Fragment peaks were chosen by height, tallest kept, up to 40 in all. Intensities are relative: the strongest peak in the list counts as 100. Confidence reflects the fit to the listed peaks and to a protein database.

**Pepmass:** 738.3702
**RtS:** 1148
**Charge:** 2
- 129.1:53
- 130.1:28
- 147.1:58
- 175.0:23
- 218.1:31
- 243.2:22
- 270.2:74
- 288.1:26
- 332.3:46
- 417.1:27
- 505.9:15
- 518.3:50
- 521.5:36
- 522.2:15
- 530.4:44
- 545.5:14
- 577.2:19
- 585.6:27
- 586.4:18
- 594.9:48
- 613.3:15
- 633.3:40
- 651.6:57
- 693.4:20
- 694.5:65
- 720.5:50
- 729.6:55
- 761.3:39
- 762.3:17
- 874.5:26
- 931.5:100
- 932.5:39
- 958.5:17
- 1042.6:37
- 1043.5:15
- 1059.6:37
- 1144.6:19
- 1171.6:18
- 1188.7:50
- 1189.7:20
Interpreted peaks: 218.1 = y2, 332.3 = y3, 518.3 = y5, 633.3 = y6, 761.3 = y7, 874.5 = y8, 931.5 = y9, 1059.6 = y10, 530.4 = y10(2+), 1188.7 = y11, 594.9 = y11(2+), 651.6 = y12(2+), 175.0 = b2, 288.1 = b3, 417.1 = b4, 958.5 = b9, 1144.6 = b11, 129.1 = y1-H2O, 1171.6 = y11-NH3, 270.2 = b3-H2O, 147.1 = y1 or a2, 729.6 = prec-H2O(2+), 762.3 = y7 iso1, 932.5 = y9 iso1, 1189.7 = y11 iso1
Candidate: SSIEQGLKDADNAK, probability 99%
Calculated mass: 1474.7264 Da
Error: -0.3 ppm
Explained intensity: 72%
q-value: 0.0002
Species: Ruminiclostridium cellulolyticum
Precursor neutral mass: 1474.726 Da

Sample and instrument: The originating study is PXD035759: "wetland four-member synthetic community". Recorded for this sample: organism: Ruminiclostridium cellulolyticum + Desulfovibrio vulgaris + Methanospirillum hungatei + Methanosaeta concilii; strain: H10 + Hildenborough + JF-1 + GP6; material: cells (quad-culture cell pellet); medium: modified VM medium with 10 g/L cellulose. Proteolysis: trypsin. Run on LTQ Orbitrap Elite, fragmented with HCD. MS2 resolution: low (0.5 m/z tolerance).